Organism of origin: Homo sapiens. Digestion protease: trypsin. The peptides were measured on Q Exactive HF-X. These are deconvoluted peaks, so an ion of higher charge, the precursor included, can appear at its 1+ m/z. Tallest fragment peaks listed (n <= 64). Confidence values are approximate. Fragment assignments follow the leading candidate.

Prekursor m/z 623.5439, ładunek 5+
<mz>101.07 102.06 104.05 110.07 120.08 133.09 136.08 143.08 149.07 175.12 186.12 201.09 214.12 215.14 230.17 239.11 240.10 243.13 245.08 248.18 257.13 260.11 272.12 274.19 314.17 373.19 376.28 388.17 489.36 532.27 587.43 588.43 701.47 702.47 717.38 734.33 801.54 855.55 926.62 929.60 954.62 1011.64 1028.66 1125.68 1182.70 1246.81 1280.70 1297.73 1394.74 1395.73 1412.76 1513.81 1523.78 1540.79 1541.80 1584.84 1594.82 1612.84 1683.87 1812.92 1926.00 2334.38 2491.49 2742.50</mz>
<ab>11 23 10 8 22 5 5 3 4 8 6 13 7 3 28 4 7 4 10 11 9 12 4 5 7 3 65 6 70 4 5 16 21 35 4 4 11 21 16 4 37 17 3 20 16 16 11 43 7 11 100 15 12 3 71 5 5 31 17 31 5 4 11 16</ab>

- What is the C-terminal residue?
  Lysine (K).

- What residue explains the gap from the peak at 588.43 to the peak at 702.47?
  The two peaks differ by 114.04; this matches asparagine (N), residue mass 114.04.

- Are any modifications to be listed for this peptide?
  Yes, record a TMT 6/10/11-plex tag on the N-terminus, a TMT 6/10/11-plex tag on K1 and a TMT 6/10/11-plex tag on K23.

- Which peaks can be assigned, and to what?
  imm. Q at 101.07, imm. E at 102.06, imm. M at 104.05, internal AA at 143.08, internal VN-CO at 186.12, internal EA at 201.09, internal VN at 214.12, internal EL-CO at 215.14, whole tag at 230.17, internal EL at 243.13, internal DE at 245.08, internal QQ at 257.13, internal MQ at 260.11, internal EAA at 272.12, internal AEL at 314.17, internal LMQ at 373.19, y1+ at 376.28, internal MQQ at 388.17, y2+ at 489.36, b1+ at 587.43, y3+ at 588.43, b2+ at 701.47, y4+ at 702.47, y5+ at 801.54, b4+ at 855.55, a5+ at 926.62, y6+ at 929.60, b5+ at 954.62, b6+ at 1011.64, b7+ at 1125.68, b8+ at 1182.70, b9-NH3+ at 1280.70, b9+ at 1297.73, b10-H2O+ at 1394.74, b10-NH3+ at 1395.73, b10+ at 1412.76, a11+ at 1513.81, b11-H2O+ at 1523.78, b11+ at 1541.80, a12+ at 1584.84, b12-H2O+ at 1594.82, b12+ at 1612.84, b13+ at 1683.87, b14+ at 1812.92, b15+ at 1926.00

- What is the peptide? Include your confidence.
  [TMT6plex]-K[TMT6plex]NPGVGNGDDEAAELMQQVNVLK[TMT6plex] [99%]

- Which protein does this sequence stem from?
  Microtubule-associated protein RP/EB family member 1 (MAPRE1, Q15691), residues 182 to 204.

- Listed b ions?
  b1, b2, b4, b5, b6, b7, b8, b9, b10, b11, b12, b13, b14 and b15.